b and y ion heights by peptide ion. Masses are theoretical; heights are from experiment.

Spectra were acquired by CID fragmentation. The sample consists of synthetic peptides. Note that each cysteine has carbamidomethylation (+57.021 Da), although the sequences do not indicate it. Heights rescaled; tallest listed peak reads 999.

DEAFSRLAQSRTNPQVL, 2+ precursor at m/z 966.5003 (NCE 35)
316.114   9 b3
359.229   3 y3
456.282   26 y4
463.182   4 b4
509.751   6 b9++
550.214   4 b5
553.267   6 b10++
557.304   2 y10++
570.325   7 y5
613.846   2 y11++
631.318   16 b11++
671.372   7 y6
691.897   11 y12++
706.315   37 b6
735.413   13 y13++
738.863   64 b13++
808.947   22 y14++
819.400   26 b7
827.473   29 y7
844.466   254 y15++
851.419   55 b15++
890.437   31 b8
900.953   163 b16++
908.987   999 y16++
914.505   46 y8
1018.495   32 b9
1042.564   26 y9
1105.527   26 b10
1113.601   46 y10
1226.685   63 y11
1261.628   7 b11
1362.676   3 b12
1382.786   1 y12
1469.818   2 y13
1476.719   3 b13
1573.772   1 b14
1687.924   1 y15
1701.830   1 b15

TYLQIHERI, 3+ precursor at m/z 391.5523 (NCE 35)
132.102   2 y1
144.605   1 y2++
209.126   1 y3++
265.118   101 b2
277.656   8 y4++
288.203   4 y2
334.198   13 y5++
378.202   5 b3
398.227   25 y6++
417.246   10 y3
443.227   1 b7++
454.769   999 y7++
506.261   1 b4
521.277   5 b8++
536.301   191 y8++
554.305   17 y4
619.345   1 b5
667.389   19 y5
795.447   2 y6
908.531   1 y7

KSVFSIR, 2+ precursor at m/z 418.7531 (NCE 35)
175.119   47 y1
216.134   30 b2
231.639   2 b4++
261.655   3 y4++
275.155   1 b5++
288.203   14 y2
311.190   11 y5++
315.203   18 b3
331.697   10 b6++
354.706   2 y6++
375.235   86 y3
462.271   16 b4
522.303   258 y4
549.303   5 b5
621.372   328 y5
662.387   23 b6
708.404   999 y6

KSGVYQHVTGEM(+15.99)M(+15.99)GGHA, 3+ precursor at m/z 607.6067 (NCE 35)
216.134   17 b2
227.114   32 y2
268.147   4 b5++
273.156   4 b3
284.135   9 y3
318.117   15 y6++
332.177   4 b6++
341.157   27 y4
372.224   34 b4
382.639   4 y7++
400.706   482 b7++
411.149   40 y8++
450.240   568 b8++
461.673   188 y9++
488.192   59 y5
500.764   275 b9++
511.208   124 y10++
529.275   82 b10++
535.287   76 b5
579.737   97 y11++
593.796   99 b11++
635.228   151 y6
643.766   13 y12++
663.346   147 b6
667.314   68 b12++
725.298   218 y13++
740.832   58 b13++
764.270   41 y7
769.342   39 b14++
797.853   124 b15++
800.405   388 b7
803.343   420 y15++
821.292   344 y8
846.859   999 y16++
866.383   12 b16++
899.473   82 b8
922.339   998 y9
1000.521   12 b9
1021.408   116 y10
1057.542   3 b10
1158.467   22 y11
1186.585   3 b11
1286.525   1 y12
1449.589   1 y13